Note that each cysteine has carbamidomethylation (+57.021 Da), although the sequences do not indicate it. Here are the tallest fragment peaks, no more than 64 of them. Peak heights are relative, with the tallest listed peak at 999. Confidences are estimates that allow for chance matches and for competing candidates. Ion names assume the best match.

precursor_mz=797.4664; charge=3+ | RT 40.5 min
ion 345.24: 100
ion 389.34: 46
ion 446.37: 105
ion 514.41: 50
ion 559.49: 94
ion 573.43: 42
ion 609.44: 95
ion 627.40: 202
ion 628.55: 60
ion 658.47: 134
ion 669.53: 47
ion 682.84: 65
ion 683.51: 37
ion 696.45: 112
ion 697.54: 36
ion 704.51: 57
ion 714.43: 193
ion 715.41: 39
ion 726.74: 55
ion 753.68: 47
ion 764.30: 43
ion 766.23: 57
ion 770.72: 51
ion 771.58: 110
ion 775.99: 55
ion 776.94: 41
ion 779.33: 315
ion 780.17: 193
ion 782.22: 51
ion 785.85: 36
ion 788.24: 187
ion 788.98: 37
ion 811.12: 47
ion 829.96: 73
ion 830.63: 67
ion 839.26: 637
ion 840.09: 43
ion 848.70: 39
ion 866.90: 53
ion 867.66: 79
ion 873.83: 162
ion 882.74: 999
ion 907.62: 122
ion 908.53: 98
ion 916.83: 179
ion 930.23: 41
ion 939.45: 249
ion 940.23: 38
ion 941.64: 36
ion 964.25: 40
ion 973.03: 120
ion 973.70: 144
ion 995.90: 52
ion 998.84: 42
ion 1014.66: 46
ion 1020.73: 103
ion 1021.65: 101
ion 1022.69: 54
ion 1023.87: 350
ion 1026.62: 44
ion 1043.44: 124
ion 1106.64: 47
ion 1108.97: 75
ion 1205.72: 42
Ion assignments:
- 345.24: y3
- 446.37: y4
- 559.49: y5
- 658.47: y6
- 771.58: y7
- 941.64: y9
- 839.26: y17^2+
- 882.74: y18^2+
- 514.41: b5
- 627.40: b6
- 714.43: b7
- 1026.62: b10
- 916.83: b19^2+
- 973.03: b20^2+
- 1023.87: b21^2+
- 609.44: b6-18
- 696.45: b7-18
- 1106.64: b11-17
- 907.62: b19-18^2+
- 939.45: b9 or y19^2+
- 628.55: b6 isotope
- 697.54: b7-18 isotope
- 715.41: b7 isotope
Top hit: GTELLLSPQSPPATGGLIVLTGLR
Certainty: very strong
Mods: none | Calculated mass: 2389.3581 Da | Error: +8.1 ppm | Bonds covered: 10 of 23 | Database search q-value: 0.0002 | Measured neutral mass: 2389.377 Da | Stretches of unproven order: G1-L5, P8-S10, P11-G15, G16-L17, G22-R24

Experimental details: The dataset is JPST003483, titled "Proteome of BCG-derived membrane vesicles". Material from Mycobacterium tuberculosis variant bovis BCG was analysed. The proteomes of membrane vesicles (extracellular vesicles) from Mycobacterium bovis BCG were compared between two culture conditions: static culture in Sauton's medium, used for vaccine production, and planktonic culture in Mueller-Hinton II broth. Two samples came from each condition. Sample details: strain: BCG; material: membrane vesicles; extract: SDS-PAGE in-gel tryptic digest. The digestion used trypsin. For these measurements the instrument was LTQ Orbitrap Velos Pro. Fragments were measured at unit resolution, so match them within 0.5 m/z.